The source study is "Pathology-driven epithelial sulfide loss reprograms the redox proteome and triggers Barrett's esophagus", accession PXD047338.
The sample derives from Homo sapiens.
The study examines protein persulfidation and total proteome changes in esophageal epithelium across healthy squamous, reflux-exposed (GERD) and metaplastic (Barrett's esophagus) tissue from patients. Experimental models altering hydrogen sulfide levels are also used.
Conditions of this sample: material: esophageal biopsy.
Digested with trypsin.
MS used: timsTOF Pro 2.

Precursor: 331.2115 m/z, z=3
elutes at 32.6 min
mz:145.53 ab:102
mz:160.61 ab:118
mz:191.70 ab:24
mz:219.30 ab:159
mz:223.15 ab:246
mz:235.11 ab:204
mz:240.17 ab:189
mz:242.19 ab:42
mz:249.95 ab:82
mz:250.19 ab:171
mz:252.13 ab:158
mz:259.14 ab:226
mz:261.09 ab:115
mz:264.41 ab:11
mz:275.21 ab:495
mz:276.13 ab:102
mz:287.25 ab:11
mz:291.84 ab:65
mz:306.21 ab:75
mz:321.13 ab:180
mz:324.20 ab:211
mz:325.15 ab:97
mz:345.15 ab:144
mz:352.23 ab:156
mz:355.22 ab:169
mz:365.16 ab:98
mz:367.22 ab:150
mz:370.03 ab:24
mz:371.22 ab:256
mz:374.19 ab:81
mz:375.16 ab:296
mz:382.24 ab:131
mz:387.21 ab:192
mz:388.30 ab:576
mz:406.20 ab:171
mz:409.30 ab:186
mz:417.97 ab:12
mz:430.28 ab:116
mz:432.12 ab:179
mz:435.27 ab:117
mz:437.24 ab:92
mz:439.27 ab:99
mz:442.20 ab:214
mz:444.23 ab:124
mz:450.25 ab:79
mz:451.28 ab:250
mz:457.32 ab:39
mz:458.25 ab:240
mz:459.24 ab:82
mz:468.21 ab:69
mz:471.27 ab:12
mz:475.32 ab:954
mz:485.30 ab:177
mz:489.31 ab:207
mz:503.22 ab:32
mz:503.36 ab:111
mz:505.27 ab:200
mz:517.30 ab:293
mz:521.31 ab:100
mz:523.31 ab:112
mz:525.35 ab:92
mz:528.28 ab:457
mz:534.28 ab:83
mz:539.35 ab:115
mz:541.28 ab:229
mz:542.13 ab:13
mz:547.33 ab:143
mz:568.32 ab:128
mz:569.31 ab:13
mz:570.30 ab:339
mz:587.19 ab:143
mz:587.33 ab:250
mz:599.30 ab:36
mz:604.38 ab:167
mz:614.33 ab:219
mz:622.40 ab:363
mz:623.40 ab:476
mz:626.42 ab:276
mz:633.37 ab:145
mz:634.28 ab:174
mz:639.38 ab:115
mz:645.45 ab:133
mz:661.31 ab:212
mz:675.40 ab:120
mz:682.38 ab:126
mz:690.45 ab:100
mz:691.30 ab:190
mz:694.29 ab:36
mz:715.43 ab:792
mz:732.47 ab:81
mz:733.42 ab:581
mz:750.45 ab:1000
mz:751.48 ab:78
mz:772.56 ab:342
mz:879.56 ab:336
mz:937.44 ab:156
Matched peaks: 275.21 = y2 +KK | 388.30 = y3 +L | 475.32 = y4 +S | 622.40 = y5 +F | 750.45 = y6 +Q | 242.19 = b2 +KL | 517.30 = b4 +QF | 457.32 = y4-H2O | 604.38 = y5-H2O | 733.42 = y6-NH3 | 367.22 = y6-NH3 2+ | 352.23 = b3-H2O | 587.33 = b5-NH3
Leading candidate: KLQFSLKK
Estimated probability: 0.90
Elemental formula: C47H82N12O11; Matched intensity: 28%; Backbone bonds with an ion: 5 of 7; Source protein: Transcription factor BTF3 (BTF3, P20290); Residues whose order the peaks leave open: K1-L2